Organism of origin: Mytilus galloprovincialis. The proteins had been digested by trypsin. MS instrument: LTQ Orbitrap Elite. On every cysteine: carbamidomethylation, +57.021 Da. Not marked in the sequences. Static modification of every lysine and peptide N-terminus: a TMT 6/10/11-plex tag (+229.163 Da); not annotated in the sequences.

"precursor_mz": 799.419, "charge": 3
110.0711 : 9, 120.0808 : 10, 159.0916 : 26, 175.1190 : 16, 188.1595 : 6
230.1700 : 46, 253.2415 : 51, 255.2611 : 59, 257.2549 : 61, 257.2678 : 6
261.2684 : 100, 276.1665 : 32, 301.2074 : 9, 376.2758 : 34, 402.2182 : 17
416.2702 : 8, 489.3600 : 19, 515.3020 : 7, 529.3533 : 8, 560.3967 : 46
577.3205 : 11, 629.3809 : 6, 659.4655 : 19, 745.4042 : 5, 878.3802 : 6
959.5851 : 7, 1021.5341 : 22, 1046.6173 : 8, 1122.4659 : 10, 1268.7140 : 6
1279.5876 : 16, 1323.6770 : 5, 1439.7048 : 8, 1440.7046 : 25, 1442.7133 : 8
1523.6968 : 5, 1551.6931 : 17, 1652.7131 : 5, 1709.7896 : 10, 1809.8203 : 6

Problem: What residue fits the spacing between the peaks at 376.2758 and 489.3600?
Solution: Peak-to-peak difference 113.0842; matches leucine or isoleucine (L/I), residue mass 113.0841.

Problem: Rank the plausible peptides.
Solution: GDIRFEGCDASGGWVAIK
Confidence in the match: 99%

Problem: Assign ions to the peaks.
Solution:
- 376.28: y1
- 489.36: y2
- 560.40: y3
- 659.47: y4
- 959.59: y7
- 1046.62: y8
- 402.22: b2
- 515.30: b3
- 1279.59: b9
- 1551.69: b13
- 120.08: imm(F)
- 159.09: imm(W)
- 230.17: cleaved tag

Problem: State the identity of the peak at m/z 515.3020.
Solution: You are looking at b3 at m/z 515.3020, which corresponds to the first 3 residues (GDI), charge 1+.